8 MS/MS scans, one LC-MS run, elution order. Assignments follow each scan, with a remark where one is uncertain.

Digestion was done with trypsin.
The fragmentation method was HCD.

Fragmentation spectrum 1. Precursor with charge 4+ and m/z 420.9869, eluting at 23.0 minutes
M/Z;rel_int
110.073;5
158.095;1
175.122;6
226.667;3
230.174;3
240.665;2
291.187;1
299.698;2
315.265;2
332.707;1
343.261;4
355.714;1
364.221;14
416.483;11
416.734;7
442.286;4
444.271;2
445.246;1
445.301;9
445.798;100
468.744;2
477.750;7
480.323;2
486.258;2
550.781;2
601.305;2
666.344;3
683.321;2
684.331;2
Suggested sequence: (+229.16)-IHTEEDERPIGR
Conf.: probable, 90%
Modifications: a TMT 6/10/11-plex tag on the N-terminus
Error: +23.2 ppm
Order not shown by the fragments: E5-D6, P9-G11
Fragment matches:
- y6^2, 364.221
- prec-H2O^4, 416.483
- b6^2, 477.750
- prec-H2O^4 13C, 416.734
- y1, 175.122
- imm. H, 110.073
- b1, 343.261
- y4, 442.286
- intact tag, 230.174
- b2^2, 240.665
- y10^2, 601.305
- b2, 480.323
- y9^2, 550.781
- y8^2, 486.258
- b6-H2O^2, 468.744
- a1, 315.265
- y5^2, 299.698
- b3^2, 291.187
- y1-NH3, 158.095
- b4^2, 355.714

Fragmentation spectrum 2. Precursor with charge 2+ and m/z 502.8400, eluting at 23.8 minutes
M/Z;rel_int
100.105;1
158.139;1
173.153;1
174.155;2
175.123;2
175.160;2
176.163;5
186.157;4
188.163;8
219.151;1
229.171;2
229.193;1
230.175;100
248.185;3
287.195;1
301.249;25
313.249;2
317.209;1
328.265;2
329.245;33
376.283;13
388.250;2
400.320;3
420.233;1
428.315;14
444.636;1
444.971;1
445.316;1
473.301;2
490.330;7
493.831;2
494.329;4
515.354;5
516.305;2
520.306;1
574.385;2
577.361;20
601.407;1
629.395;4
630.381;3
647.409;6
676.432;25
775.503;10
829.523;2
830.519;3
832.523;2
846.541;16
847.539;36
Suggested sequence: no peptide assigned

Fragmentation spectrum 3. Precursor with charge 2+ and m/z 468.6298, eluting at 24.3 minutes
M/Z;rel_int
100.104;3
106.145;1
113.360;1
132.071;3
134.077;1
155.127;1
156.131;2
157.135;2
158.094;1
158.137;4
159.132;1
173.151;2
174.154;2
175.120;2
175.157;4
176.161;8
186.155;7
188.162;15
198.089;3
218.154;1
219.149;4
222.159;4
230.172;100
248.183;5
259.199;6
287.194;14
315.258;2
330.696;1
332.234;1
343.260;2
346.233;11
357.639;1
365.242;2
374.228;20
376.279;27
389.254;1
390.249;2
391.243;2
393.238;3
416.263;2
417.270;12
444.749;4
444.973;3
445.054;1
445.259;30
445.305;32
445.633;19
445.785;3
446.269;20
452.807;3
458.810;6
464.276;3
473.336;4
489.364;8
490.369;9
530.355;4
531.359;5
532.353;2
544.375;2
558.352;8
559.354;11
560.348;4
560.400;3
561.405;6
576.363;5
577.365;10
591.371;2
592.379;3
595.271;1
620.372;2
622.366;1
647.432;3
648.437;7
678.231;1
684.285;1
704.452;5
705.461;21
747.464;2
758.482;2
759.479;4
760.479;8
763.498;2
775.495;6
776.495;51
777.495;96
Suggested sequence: no peptide assigned

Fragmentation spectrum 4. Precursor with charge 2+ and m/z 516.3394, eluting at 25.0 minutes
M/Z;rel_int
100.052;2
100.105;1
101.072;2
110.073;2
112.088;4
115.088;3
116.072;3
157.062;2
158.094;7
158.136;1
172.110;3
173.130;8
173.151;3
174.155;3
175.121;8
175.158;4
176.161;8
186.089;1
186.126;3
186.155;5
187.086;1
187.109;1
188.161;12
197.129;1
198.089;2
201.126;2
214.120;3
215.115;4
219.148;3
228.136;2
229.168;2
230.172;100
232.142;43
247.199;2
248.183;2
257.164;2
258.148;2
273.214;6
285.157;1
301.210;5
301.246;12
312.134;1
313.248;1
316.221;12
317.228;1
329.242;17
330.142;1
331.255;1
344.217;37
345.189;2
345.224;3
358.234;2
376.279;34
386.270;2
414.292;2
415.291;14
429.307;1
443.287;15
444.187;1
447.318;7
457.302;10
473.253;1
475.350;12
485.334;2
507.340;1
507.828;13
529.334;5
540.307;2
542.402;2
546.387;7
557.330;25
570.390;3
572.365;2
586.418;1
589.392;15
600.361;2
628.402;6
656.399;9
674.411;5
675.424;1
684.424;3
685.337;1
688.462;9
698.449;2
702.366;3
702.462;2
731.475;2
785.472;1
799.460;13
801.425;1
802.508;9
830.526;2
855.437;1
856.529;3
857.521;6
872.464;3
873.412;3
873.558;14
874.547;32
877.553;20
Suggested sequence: (+229.16)-VRTTIGR
Conf.: unlikely, 35%
Fragment matches:
- intact tag, 230.172
- y2, 232.142
- b4^2, 344.217
- b1, 329.242
- a1, 301.246
- y1, 175.121
- y1-NH3, 158.094
- imm. R-NH3, 112.088
- y2-NH3, 215.115
- y3, 345.224
- b2, 485.334

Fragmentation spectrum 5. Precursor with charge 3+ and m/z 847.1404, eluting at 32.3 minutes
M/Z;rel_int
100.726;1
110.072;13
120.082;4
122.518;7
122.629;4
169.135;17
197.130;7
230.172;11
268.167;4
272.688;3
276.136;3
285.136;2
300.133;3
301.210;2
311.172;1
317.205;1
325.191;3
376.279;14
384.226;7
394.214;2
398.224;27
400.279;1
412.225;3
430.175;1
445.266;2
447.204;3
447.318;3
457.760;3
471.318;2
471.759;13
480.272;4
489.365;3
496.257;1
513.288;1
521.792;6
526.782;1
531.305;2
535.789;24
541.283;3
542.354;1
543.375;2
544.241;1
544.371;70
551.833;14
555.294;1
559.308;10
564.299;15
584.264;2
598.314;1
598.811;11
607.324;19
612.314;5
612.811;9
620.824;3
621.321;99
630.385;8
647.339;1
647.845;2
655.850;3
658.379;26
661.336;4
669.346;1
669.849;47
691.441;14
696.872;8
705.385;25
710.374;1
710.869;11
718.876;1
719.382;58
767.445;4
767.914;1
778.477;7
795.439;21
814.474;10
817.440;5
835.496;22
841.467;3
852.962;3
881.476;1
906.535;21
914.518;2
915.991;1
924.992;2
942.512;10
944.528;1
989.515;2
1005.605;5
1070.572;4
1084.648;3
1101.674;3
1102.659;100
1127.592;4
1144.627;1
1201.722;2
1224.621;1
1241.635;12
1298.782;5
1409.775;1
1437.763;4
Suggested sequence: (+229.16)-SQNVHFQGNPVPVAGSFPAK(+229.16)
Conf.: confident, 99%
Modifications: a TMT 6/10/11-plex tag on the N-terminus and a TMT 6/10/11-plex tag on K20
Error: +9.6 ppm
Order not shown by the fragments: none
Fragment matches:
- y9, 1102.659
- b9^2, 621.321
- y3, 544.371
- b11^2, 719.382
- b10^2, 669.849
- b5^2, 398.224
- b4, 658.379
- b7^2, 535.789
- y6, 835.496
- b5, 795.439
- y7, 906.535
- int(PV-CO), 169.135
- b8^2, 564.299
- y1, 376.279
- y9^2, 551.833
- y4, 691.441
- imm. H, 110.072
- b6^2, 471.759
- b9, 1241.635
- b11-NH3^2, 710.869
- intact tag, 230.172
- b3, 559.308
- b6, 942.512
- b9-NH3^2, 612.811
- a4, 630.385
- int(PV), 197.130
- y5, 778.477
- y11, 1298.782
- b13^2, 817.440
- y8, 1005.605
- b9-H2O^2, 612.314
- b11, 1437.763
- int(PVA), 268.167
- imm. F, 120.082
- a5, 767.445
- b8, 1127.592
- b10-NH3^2, 661.336
- b7, 1070.572
- int(FQ), 276.136
- prec-NH3^3, 841.467
- b14^2, 852.962
- y9-H2O, 1084.648
- y2, 447.318
- int(QGN), 300.133
- int(FQGN), 447.204
- y3^2, 272.688
- int(PVAG), 325.191
- int(PVAGS), 412.225
- b2, 445.266
- y10, 1201.722
- a6, 914.518
- b16^2, 924.992
- int(HF), 285.136
- b17-H2O^2, 989.515
- b8-H2O^2, 555.294
- b16-H2O^2, 915.991
- int(NPV), 311.172
- b11-H2O^2, 710.374
- b15^2, 881.476
- b9-NH3, 1224.621
- b7-H2O^2, 526.782
- b1, 317.205
- b12^2, 767.914

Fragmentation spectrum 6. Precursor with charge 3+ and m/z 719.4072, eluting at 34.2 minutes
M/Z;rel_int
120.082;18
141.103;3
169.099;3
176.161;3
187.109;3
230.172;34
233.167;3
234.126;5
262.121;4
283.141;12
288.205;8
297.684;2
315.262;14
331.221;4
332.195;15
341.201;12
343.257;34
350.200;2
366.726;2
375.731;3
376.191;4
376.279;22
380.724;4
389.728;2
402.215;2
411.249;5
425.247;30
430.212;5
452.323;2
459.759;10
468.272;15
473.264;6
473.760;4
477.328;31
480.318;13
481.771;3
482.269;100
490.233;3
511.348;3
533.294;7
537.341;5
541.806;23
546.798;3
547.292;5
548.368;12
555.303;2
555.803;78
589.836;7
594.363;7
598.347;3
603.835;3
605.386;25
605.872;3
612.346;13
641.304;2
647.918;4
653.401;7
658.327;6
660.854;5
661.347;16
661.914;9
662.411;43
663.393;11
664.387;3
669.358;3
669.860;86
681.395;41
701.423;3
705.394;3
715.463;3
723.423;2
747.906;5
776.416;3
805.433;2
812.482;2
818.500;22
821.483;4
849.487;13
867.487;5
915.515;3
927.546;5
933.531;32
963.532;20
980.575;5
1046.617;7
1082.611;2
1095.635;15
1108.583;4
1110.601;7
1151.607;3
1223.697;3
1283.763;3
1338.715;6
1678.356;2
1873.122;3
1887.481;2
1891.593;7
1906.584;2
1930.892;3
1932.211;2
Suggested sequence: (+229.16)-LHGGSPANFLDVGGGATK(+229.16)
Conf.: confident, 99%
Modifications: a TMT 6/10/11-plex tag on the N-terminus and a TMT 6/10/11-plex tag on K18
Error: +9.6 ppm
Order not shown by the fragments: V12-G13
Fragment matches:
- b8^2, 482.269
- b11^2, 669.860
- b9^2, 555.803
- y5, 662.411
- b5, 681.395
- intact tag, 230.172
- b1, 343.257
- y8, 933.531
- y2, 477.328
- b7^2, 425.247
- y4, 605.386
- y7, 818.500
- y1, 376.279
- b8, 963.532
- imm. F, 120.082
- b11-NH3^2, 661.347
- b5-H2O^2, 332.195
- a1, 315.262
- b10^2, 612.346
- b7, 849.487
- b2, 480.318
- int(PAN), 283.141
- b5^2, 341.201
- y3, 548.368
- a5, 653.401
- y9, 1046.617
- b4, 594.363
- b9, 1110.601
- int(PANFLD), 658.327
- b11, 1338.715
- b8-H2O^2, 473.264
- b11-H2O^2, 660.854
- int(NF-CO), 234.126
- b3, 537.341
- int(PANF), 430.212
- b9-NH3^2, 547.292
- b13^2, 747.906
- b6-H2O^2, 380.724
- b8-NH3^2, 473.760
- int(FLD), 376.191
- int(NF), 262.121
- y6-H2O, 701.423
- int(PA), 169.099
- b14^2, 776.416
- b9-H2O^2, 546.798
- int(NFLD), 490.233
- int(PA-CO), 141.103
- y8-H2O, 915.515
- b10-NH3^2, 603.835
- b6^2, 389.728
- a9, 1082.611
- b4^2, 297.684
- a2, 452.323

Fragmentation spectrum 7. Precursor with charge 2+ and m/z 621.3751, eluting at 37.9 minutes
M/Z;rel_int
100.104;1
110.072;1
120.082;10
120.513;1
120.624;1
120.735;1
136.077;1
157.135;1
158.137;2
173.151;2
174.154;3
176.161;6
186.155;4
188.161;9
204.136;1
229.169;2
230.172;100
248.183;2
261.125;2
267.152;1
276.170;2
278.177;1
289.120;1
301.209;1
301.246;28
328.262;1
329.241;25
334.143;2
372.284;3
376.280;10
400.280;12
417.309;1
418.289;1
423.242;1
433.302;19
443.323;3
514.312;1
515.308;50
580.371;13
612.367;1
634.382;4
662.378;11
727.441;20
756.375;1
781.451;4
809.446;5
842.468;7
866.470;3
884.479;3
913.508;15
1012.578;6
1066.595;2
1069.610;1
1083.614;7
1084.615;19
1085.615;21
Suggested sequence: (+229.16)-VADFFGK(+229.16)
Conf.: confident, 99%
Modifications: a TMT 6/10/11-plex tag on the N-terminus and a TMT 6/10/11-plex tag on K7
Error: +10.9 ppm
Order not shown by the fragments: none
Fragment matches:
- intact tag, 230.172
- b3, 515.308
- a1, 301.246
- b1, 329.241
- y4, 727.441
- y2, 433.302
- y6, 913.508
- y3, 580.371
- b2, 400.280
- b4, 662.378
- imm. F, 120.082
- y1, 376.280
- y5, 842.468
- b5, 809.446
- a4, 634.382
- a5, 781.451
- a2, 372.284
- b6, 866.470
- int(ADF), 334.143
- prec-H2O^2, 612.367

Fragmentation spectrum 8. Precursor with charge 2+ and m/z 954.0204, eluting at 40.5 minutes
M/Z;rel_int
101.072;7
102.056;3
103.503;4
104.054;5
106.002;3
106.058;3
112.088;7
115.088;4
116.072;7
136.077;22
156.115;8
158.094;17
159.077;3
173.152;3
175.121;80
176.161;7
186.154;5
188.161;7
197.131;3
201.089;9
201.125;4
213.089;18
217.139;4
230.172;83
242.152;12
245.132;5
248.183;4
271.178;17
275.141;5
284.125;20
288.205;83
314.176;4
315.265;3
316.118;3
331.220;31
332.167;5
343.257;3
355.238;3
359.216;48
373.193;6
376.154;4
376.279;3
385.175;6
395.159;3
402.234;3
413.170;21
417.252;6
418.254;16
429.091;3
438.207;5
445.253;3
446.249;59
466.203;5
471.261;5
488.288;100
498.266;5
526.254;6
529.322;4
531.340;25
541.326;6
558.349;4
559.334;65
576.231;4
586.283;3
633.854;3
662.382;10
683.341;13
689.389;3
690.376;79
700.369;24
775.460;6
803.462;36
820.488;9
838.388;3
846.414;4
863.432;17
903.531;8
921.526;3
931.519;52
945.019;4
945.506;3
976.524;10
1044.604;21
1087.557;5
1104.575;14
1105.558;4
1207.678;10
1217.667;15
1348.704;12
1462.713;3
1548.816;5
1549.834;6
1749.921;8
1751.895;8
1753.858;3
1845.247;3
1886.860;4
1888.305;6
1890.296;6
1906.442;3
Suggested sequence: (+229.16)-ESLMLQLYPDAELR
Conf.: confident, 99%
Modifications: a TMT 6/10/11-plex tag on the N-terminus
Error: +9.9 ppm
Order not shown by the fragments: P9-D10
Fragment matches:
- y4, 488.288
- intact tag, 230.172
- y2, 288.205
- y1, 175.121
- b4, 690.376
- b3, 559.334
- b2, 446.249
- b6, 931.519
- b1, 359.216
- b5, 803.462
- a1, 331.220
- a3, 531.340
- y6, 700.369
- imm. Y, 136.077
- int(PDAE), 413.170
- b7, 1044.604
- int(PDA), 284.125
- int(PD), 213.089
- y7, 863.432
- y1-NH3, 158.094
- y2-NH3, 271.178
- a2, 418.254
- y10, 1217.667
- y9, 1104.575
- y6-NH3, 683.341
- int(LQ), 242.152
- y11, 1348.704
- a4, 662.382
- b8, 1207.678
- y8, 976.524
- int(AE), 201.089
- a6, 903.531
- imm. Q, 101.072
- imm. R-NH3, 112.088
- b3-H2O, 541.326
- int(MLQ), 373.193
- int(PDAEL), 526.254
- y3, 417.252
- y9-NH3, 1087.557
- int(SLM), 332.167
- y4-NH3, 471.261
- int(LM), 245.132
- imm. M, 104.054
- y13, 1548.816
- int(LM-CO), 217.139
- y7-NH3, 846.414
- int(SL), 201.125
- int(YPD), 376.154
- prec-H2O^2, 945.019
- int(AEL), 314.176
- y5-NH3, 586.283
- prec-NH3^2, 945.506
- imm. E, 102.056
- int(SLML), 445.253
- int(LQL), 355.238
- int(DAE), 316.118